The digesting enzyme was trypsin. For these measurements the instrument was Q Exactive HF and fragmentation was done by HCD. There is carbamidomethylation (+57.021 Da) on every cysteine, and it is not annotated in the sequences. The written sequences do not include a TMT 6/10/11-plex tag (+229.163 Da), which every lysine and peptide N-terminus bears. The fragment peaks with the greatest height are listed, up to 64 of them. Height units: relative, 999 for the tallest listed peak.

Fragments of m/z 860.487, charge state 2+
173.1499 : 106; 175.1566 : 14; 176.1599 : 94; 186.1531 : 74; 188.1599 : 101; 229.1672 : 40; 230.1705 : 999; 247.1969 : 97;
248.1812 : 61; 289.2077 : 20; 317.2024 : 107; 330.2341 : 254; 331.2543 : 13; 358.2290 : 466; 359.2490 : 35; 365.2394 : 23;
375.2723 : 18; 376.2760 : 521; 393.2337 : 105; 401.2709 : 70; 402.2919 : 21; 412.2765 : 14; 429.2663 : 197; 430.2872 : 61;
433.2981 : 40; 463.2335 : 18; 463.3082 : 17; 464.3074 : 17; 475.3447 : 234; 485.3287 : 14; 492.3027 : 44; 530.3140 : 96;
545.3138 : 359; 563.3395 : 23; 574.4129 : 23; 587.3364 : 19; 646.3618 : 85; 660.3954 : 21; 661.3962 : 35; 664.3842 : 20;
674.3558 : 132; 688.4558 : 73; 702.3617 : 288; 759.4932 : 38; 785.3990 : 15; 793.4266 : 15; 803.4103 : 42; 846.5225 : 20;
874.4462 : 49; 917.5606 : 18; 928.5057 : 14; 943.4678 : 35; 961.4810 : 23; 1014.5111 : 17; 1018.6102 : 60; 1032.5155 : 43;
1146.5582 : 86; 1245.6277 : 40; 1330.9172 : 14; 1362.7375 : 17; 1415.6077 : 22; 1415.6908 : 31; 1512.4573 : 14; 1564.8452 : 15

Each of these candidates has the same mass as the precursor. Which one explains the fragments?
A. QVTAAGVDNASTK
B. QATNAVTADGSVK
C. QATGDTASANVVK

Candidate C.

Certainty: 99%
Assigned peaks: cleaved tag 230.1705; a1 330.2341; b1 358.2290; y1-NH3 359.2490; y1 376.2760; a2 401.2709; b2 429.2663; y2 475.3447; b3 530.3140; y3 574.4129; b4 587.3364; y11^2+ 646.3618; y4 688.4558; b5 702.3617; y5 759.4932; b6-H2O 785.3990; b6 803.4103; y6 846.5225; b7 874.4462; y7 917.5606; b8-H2O 943.4678; b8 961.4810; b9-H2O 1014.5111; y8 1018.6102; b9 1032.5155; b10 1146.5582; b11 1245.6277; y12 1362.7375